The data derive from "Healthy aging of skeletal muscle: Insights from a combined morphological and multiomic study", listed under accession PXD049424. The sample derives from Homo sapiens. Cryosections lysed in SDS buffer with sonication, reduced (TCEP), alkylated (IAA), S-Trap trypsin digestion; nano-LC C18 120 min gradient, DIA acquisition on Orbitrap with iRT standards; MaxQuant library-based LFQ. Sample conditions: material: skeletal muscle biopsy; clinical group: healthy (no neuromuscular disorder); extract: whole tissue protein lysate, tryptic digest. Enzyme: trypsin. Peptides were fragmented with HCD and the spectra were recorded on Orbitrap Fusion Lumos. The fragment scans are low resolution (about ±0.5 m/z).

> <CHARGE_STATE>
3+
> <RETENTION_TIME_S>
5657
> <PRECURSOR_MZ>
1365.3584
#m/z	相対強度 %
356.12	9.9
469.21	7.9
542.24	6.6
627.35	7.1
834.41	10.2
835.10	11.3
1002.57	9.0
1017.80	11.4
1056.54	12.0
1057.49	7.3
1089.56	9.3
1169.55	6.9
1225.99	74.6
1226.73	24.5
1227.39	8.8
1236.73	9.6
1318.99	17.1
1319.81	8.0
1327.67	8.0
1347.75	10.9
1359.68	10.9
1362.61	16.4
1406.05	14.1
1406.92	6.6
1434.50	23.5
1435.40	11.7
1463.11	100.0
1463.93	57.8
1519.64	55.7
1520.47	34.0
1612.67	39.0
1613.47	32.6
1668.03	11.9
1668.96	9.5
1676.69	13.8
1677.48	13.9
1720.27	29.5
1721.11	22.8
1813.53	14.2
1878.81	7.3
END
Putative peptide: unknown
Neutral mass: 4093.053 Da